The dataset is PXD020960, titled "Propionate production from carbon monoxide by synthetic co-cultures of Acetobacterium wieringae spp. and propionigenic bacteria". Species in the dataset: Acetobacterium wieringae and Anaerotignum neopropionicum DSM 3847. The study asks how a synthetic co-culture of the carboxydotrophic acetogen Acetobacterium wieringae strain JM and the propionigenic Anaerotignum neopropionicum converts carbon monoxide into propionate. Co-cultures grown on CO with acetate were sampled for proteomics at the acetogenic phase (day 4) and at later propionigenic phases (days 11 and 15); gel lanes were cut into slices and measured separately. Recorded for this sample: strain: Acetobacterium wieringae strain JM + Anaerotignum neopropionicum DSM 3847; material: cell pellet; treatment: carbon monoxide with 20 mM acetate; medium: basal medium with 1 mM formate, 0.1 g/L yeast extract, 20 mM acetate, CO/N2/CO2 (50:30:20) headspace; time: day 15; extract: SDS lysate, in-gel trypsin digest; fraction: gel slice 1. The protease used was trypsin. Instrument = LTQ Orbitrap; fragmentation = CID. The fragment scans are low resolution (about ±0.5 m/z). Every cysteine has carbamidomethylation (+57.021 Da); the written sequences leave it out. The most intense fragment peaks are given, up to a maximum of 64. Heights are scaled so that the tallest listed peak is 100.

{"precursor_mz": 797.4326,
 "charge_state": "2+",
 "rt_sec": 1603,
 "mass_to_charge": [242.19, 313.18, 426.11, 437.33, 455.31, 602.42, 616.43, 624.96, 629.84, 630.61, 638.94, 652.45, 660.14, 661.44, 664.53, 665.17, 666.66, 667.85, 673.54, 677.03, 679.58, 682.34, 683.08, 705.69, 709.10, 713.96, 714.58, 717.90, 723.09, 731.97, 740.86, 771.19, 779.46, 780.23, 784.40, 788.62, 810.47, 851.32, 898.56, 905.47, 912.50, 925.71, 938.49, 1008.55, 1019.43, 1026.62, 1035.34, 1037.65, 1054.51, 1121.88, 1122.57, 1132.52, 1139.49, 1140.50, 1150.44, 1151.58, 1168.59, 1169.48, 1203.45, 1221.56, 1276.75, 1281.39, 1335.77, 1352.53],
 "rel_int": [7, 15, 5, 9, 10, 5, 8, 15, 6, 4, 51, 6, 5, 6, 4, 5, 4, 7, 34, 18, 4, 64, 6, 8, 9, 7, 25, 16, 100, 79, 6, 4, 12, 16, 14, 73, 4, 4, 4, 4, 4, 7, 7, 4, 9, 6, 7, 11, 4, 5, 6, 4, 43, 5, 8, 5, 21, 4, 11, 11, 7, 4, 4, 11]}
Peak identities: 242.19: b2, 313.18: b3, 437.33: y4-H2O, 455.31: y4, 638.94: b11 2+, 652.45: b6-NH3, 673.54: b12-H2O 2+, 677.03: y12 2+, 682.34: y6, 731.97: b13 2+ or y13-H2O 2+, 740.86: y13 2+, 784.40: b7, 788.62: precursor-H2O 2+, 810.47: y7, 912.50: b8, 1008.55: b9-H2O, 1026.62: b9, 1054.51: y9, 1122.57: b10-NH3, 1139.49: b10, 1140.50: b10 13C, 1168.59: y10, 1169.48: y10 13C, 1276.75: b11, 1352.53: y12
Likeliest peptide: LQAINEDKNIHSVL (very high)
Elemental formula: C69H116N20O23 | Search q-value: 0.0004 | Organism: Acetobacterium wieringae | Cleavage: one end was not made by the enzyme | Stretches of unproven order: E6-D7, S12-L14